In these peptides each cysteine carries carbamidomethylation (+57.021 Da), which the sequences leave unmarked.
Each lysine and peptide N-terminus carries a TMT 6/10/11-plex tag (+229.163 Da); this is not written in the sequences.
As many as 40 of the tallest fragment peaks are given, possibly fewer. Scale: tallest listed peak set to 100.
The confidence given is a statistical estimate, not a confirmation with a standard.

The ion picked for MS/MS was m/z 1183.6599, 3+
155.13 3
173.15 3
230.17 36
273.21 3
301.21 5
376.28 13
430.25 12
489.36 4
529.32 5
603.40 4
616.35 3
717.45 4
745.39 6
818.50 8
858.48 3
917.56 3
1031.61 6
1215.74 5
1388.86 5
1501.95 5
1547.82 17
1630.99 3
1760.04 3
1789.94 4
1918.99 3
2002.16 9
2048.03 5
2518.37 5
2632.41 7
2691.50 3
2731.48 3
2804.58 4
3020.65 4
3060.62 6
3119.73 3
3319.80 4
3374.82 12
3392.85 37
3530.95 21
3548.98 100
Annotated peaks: [(230.17, "whole tag"), (273.21, "a1"), (301.21, "b1"), (376.28, "y1"), (430.25, "b2"), (489.36, "y2"), (529.32, "b3"), (603.40, "y3"), (616.35, "b4"), (717.45, "y4"), (745.39, "b5"), (818.50, "y5"), (858.48, "b6"), (917.56, "y6"), (1031.61, "y7"), (1215.74, "b7"), (1388.86, "y8"), (1501.95, "y9"), (1547.82, "b10"), (1630.99, "y10"), (1760.04, "y11"), (1789.94, "b12"), (1918.99, "b13"), (2002.16, "y13"), (2048.03, "b14"), (2518.37, "b16"), (2632.41, "b17"), (2691.50, "y17"), (2731.48, "b18"), (2804.58, "y18"), (3020.65, "y20"), (3060.62, "b21"), (3119.73, "y21"), (3548.98, "precursor")]
Interpretation: AEVSELKCGDLEEELKNVTNNLK
How sure: confident, 99%
Chemical formula: C142[13C]16H266N34[15N]4O50S; Precursor error: -0.0 ppm; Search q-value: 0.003; Protein: Tropomyosin alpha-4 chain (TPM4, P67936); Location: 147-169; Measured neutral mass: 3547.958 Da

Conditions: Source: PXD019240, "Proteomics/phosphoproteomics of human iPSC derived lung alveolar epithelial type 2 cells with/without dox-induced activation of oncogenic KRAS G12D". The sample was prepared from Homo sapiens. The sample: strain: iPSC line with NKX2-1 GFP and SFTPC tdTomato reporters; material: iPSC-derived alveolar epithelial type 2 cells; genotype: doxycycline-inducible KRAS G12D in AAVS1; extract: whole proteome; tmt mix: doxycycline vs vehicle. The digest was prepared with trypsin. Data acquired on Q Exactive HF-X. Where isotope peaks gave a fragment's charge, it was converted to its singly charged m/z.